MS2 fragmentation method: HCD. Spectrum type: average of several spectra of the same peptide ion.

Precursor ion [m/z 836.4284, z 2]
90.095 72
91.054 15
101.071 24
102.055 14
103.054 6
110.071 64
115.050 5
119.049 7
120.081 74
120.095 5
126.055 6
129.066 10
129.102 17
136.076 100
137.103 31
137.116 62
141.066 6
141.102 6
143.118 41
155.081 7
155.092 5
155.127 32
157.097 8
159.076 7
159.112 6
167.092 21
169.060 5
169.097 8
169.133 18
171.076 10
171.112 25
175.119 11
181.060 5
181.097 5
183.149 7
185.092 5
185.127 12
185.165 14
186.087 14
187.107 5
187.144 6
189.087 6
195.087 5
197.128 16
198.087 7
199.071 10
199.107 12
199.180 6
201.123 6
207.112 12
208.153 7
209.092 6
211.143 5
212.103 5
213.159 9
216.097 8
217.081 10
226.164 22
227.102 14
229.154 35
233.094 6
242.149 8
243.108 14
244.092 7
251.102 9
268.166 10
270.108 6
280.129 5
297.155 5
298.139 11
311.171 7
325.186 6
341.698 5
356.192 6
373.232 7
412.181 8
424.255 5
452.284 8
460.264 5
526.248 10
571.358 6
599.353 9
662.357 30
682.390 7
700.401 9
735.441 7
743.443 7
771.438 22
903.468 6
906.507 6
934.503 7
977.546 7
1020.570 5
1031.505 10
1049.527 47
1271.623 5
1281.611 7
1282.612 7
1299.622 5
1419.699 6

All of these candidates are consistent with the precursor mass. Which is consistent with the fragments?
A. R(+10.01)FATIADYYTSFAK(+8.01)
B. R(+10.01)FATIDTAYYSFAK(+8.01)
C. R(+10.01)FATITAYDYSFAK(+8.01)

Option C: R(+10.01)FATITAYDYSFAK(+8.01).

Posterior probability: 0.99
Assigned peaks: 155.127 is y(1) | 226.164 is y(2) | 373.232 is y(3) | 460.264 is y(4) | 599.353 is b(5) | 700.401 is b(6) | 771.438 is b(7) | 934.503 is b(8) | 1049.527 is b(9) | 1299.622 is b(11) | 137.116 is y(1)-18 | 208.153 is y(2)-18 | 297.155 is b(2)-17 | 682.390 is b(6)-18 | 1281.611 is b(11)-18 | 571.358 is a(5) | 743.443 is a(7) | 906.507 is a(8) | 1271.623 is a(11) | 120.081 is imm. F | 136.076 is imm. Y | 1282.612 is b(11)-18 iso1